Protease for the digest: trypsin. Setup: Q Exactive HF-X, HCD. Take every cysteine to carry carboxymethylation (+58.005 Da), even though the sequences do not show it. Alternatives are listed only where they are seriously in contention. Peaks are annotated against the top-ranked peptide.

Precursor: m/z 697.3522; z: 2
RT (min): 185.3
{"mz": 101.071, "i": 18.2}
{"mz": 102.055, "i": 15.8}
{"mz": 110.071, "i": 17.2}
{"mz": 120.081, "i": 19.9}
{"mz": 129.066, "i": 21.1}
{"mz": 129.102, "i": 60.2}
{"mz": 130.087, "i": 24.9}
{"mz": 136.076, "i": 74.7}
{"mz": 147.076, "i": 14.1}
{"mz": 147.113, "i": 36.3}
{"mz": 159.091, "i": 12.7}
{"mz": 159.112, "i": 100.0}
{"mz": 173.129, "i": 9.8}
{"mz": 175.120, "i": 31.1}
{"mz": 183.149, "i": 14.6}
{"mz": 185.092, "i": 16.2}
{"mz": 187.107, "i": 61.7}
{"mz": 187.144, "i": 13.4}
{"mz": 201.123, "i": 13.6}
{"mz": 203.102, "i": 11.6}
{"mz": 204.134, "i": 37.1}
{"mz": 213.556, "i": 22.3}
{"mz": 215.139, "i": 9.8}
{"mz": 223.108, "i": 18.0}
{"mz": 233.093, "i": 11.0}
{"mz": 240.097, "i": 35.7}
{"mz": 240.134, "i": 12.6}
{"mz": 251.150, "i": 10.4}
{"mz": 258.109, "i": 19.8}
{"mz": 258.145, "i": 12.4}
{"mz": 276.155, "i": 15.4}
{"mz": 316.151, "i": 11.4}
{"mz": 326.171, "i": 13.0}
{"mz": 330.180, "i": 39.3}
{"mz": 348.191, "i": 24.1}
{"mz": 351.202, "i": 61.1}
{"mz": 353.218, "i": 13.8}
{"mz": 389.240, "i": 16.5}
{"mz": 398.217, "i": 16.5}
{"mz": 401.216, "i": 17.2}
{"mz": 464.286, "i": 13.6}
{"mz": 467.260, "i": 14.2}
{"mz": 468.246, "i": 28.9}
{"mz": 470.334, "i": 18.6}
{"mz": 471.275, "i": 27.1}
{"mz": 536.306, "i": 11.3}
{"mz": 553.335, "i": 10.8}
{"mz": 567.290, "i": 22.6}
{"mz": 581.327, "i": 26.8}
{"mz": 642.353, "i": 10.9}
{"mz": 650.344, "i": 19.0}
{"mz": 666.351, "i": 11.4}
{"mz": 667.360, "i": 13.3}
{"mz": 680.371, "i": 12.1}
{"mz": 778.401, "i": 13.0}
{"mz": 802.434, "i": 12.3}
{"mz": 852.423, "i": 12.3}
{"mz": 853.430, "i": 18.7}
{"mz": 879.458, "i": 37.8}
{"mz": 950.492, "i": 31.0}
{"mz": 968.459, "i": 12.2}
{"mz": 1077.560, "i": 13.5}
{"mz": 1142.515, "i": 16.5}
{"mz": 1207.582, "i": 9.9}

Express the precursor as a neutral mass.
Take the m/z, subtract 1.00728, multiply what remains by 2, and you get 1392.690 Da.

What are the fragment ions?
147.113  y1 +K
276.155  y2 +E
389.240  y3 +L
536.306  y4 +F
650.344  y5 +N
778.401  y6 +Q
879.458  y7 +T
950.492  y8 +A
1207.582  y10 +EQ
187.107  b2 +SV
316.151  b3 +E
129.102  y1-H2O
130.087  y1-NH3
258.145  y2-H2O
159.112  a2
101.071  Q immonium
102.055  E immonium
120.081  F immonium

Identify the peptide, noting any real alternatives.
SVEQATQNFLEK
Confidence in the match: 99%

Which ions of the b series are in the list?
b2 and b3.

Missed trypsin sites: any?
Missed sites: 0.

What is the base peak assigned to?
m/z: 159.112 | Ion: a2 | Description: the first 2 residues (SV), charge 1+, minus CO